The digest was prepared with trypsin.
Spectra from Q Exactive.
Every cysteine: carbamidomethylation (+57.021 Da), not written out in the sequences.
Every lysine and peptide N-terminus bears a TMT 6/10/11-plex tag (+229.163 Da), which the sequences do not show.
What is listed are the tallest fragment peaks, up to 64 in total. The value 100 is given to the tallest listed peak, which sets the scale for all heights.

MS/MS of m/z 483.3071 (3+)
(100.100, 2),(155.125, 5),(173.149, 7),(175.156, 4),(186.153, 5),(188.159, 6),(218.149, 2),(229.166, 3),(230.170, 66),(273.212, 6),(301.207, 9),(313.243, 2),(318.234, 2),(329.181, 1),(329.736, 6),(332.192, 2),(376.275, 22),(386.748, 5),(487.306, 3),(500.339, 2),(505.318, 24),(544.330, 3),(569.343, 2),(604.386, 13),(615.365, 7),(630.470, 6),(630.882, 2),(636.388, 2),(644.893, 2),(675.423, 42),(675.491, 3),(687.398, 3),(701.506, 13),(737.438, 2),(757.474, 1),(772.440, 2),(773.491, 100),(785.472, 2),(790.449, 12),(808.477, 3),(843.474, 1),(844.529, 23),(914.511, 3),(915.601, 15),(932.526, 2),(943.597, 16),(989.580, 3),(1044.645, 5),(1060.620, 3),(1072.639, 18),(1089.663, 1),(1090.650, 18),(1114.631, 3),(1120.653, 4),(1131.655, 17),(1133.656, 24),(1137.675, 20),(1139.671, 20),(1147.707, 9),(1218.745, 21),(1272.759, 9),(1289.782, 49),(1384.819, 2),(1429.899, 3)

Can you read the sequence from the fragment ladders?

Given a precursor m/z of 483.3071 and a charge of 3+, the neutral mass equals 1446.899 Da.

The y series is read from the C-terminus and starts from water plus a proton (19.018):
y1 376.275: +357.257 = K(+229.16)
y2 505.318: +129.043 = E
y3 604.386: +99.068 = V
y4 675.423: +71.037 = A
y5 790.449: +115.026 = D
y6 1147.707: +357.258 = K(+229.16)
From the last y ion to the intact peptide (MH+): 300.20 = A with the terminal +229.16

The b-ion series, read from the N-terminus, with a start of 1.007 (one proton):
b1 301.207: +300.200 = A with the terminal +229.16
b3 773.491: +472.284 = a gap that could be D + K(+229.16)
b4 844.529: +71.038 = A
b5 943.597: +99.068 = V
b6 1072.639: +129.042 = E
From: last b ion; to: whole peptide (MH+ - H2O); difference: 357.26 = K(+229.16)

The matched sequence, AKDAVEK, has a theoretical mass of 1446.901 Da.

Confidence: confident, 99%
Fragment matches:
m/z 230.170: tag ion
m/z 273.212: a1
m/z 301.207: b1
m/z 329.736: b2++
m/z 376.275: y1
m/z 487.306: y2-H2O
m/z 505.318: y2
m/z 544.330: internal-KDA
m/z 604.386: y3
m/z 630.470: a2
m/z 675.423: y4
m/z 772.440: y5-H2O
m/z 773.491: b3
m/z 790.449: y5
m/z 844.529: b4
m/z 915.601: a5
m/z 943.597: b5
m/z 1044.645: a6
m/z 1072.639: b6
m/z 1147.707: y6